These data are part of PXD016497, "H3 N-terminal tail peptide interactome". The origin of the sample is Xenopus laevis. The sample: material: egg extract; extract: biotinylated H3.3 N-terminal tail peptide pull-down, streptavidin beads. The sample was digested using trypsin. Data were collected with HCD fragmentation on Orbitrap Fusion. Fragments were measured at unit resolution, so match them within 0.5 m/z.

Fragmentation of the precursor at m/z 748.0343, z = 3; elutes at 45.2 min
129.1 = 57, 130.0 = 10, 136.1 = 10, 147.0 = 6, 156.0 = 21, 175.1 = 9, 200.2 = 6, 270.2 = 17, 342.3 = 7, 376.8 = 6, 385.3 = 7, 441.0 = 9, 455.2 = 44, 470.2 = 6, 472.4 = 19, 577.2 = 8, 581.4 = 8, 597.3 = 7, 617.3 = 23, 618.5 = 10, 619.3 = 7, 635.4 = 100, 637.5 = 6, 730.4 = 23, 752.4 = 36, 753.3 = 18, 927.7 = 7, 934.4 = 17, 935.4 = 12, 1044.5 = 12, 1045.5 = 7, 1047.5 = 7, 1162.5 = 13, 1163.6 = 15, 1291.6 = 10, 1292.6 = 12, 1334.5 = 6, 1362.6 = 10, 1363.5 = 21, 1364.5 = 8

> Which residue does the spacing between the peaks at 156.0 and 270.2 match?
The observed gap, 114.2, agrees with the residue mass of asparagine (N), 114.0.

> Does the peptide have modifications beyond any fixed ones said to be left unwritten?
No.

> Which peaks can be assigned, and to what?
136.1: immonium Y, 156.0: y1, 270.2: y2, 376.8: y7^2+, 441.0: y8^2+, 470.2: y4, 637.5: b10-H2O^2+, 730.4: b5-H2O, 752.4: y7, 753.3: y7 isotope, 934.4: b7, 935.4: b7 isotope, 1044.5: b18^2+, 1047.5: b8, 1162.5: b9, 1291.6: b10, 1362.6: b11

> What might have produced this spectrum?
  YRWLEADLDEAKPANTVNH, probability 0.99

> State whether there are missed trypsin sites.
Yes: after R2 (1 in all).

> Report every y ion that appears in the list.
y1, y2, y4, y7 and y8.